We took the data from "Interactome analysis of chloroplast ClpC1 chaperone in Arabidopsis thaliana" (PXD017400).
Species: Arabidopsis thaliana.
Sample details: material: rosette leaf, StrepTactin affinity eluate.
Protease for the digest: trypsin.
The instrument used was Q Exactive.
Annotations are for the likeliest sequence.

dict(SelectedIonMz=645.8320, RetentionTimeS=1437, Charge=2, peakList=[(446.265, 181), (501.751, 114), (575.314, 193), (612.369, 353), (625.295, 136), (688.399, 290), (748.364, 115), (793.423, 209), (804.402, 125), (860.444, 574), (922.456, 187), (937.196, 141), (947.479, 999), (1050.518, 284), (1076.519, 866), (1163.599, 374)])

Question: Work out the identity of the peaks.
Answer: y5 = 575.314; y6 = 688.399; y8 = 860.444; y9 = 947.479; y10 = 1076.519

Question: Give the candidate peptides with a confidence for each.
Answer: LTESGDIETIGR (confidence 99%)

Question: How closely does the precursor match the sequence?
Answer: The theoretical m/z is 645.8304, which gives an error of +2.4 ppm.

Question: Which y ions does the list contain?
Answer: y5, y6, y8, y9 and y10.